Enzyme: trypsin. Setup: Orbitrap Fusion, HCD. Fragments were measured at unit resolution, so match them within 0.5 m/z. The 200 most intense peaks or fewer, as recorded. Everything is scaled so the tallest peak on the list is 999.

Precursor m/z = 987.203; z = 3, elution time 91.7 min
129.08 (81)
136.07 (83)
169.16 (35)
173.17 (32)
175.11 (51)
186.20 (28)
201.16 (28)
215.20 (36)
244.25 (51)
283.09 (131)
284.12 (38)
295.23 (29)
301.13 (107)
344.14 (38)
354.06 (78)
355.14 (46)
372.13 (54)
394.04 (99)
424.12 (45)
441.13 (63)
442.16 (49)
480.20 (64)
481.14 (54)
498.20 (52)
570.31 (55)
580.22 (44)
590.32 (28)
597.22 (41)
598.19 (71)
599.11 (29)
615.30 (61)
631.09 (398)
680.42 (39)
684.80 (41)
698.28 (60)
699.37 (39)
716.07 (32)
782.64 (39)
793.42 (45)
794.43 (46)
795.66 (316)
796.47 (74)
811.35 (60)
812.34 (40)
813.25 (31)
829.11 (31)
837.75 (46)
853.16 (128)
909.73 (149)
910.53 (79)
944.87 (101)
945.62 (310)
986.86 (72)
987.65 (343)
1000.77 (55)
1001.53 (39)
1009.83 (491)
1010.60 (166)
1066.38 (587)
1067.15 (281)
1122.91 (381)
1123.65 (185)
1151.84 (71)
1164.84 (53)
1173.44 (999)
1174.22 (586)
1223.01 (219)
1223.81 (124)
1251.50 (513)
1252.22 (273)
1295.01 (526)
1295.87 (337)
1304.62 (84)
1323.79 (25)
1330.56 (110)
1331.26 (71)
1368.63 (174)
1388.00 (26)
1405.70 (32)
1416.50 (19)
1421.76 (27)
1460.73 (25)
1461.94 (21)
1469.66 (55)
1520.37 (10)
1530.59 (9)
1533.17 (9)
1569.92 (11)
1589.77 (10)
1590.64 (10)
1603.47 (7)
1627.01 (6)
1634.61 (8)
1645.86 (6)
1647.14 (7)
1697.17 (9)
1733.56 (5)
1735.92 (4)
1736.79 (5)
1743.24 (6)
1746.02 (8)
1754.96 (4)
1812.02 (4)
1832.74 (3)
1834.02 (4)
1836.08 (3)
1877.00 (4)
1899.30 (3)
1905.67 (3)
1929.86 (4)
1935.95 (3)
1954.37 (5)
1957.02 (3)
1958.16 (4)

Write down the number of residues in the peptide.
28 residues long.

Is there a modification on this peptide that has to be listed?
No, none to report.

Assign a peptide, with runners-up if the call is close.
EGNASGVTLLEALDCIIPPQRPTAKPLR - high

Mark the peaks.
169.16 b2-H2O, 175.11 y1, 283.09 b3-H2O, 301.13 b3, 344.14 a4, 354.06 b4-H2O, 372.13 b4, 441.13 b5-H2O, 498.20 b6-H2O, 597.22 b7-H2O, 598.19 b7-NH3, 599.11 b7-NH3 M+1, 615.30 b7, 631.09 y11++, 698.28 b8-H2O, 795.66 y14++, 811.35 b9-H2O, 853.16 y15++, 909.73 y16++, 944.87 y17++, 1009.83 y18++, 1066.38 y19++, 1122.91 y20++, 1173.44 y21++, 1223.01 y22++, 1251.50 y23++, 1295.01 y24++, 1330.56 y25++